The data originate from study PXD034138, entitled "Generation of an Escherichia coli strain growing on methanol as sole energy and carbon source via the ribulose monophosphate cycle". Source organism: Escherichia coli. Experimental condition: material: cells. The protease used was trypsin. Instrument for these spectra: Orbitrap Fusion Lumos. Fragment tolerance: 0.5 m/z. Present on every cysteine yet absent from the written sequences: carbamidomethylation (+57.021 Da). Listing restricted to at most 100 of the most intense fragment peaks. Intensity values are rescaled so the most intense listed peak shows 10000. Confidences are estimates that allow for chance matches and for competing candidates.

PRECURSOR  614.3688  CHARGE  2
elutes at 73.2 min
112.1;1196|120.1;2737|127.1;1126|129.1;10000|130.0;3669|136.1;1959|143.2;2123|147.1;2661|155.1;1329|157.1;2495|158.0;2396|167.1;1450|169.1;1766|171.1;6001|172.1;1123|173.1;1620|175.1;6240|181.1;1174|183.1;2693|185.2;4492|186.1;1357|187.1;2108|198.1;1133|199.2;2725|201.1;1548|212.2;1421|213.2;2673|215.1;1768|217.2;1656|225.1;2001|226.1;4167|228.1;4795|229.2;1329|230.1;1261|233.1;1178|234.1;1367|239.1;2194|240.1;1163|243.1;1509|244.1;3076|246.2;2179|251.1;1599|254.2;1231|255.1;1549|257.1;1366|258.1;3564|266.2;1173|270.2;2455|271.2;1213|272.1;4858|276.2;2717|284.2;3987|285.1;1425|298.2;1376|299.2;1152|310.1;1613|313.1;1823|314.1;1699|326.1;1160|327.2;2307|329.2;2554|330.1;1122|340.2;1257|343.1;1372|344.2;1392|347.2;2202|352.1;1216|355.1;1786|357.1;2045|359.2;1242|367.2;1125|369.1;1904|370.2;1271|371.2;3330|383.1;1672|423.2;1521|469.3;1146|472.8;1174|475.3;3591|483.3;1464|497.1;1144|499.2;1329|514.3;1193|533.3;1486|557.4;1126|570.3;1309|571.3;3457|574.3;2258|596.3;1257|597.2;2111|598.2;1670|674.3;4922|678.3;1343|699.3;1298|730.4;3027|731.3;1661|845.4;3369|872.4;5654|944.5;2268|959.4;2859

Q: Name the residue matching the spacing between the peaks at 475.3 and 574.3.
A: A difference of 99.0 is observed; it matches valine (V), residue mass 99.1.

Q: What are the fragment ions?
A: [(147.1, "y(1)"), (276.2, "y(2)"), (347.2, "y(3)"), (475.3, "y(4)"), (574.3, "y(5)"), (730.4, "y(7)"), (845.4, "y(8)"), (944.5, "y(9)"), (171.1, "b(2)"), (284.2, "b(3)"), (129.1, "y(1)-H2O"), (266.2, "b(3)-H2O"), (143.2, "a(2)"), (731.3, "y(7) iso1")]

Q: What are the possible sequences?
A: IGLVDGVVKAEK
Confidence: 0.99

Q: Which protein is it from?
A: Fatty acid oxidation complex subunit alpha (fadB, Q8X8I2), residues 181 to 192.

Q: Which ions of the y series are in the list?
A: y1, y2, y3, y4, y5, y7, y8 and y9.

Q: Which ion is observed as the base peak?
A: The ion observed at m/z 129.1 is y(1)-H2O. It represents the last residue (K), charge 1+ after loss of water.

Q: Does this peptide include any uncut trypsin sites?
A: Yes: after K9 (1 in all).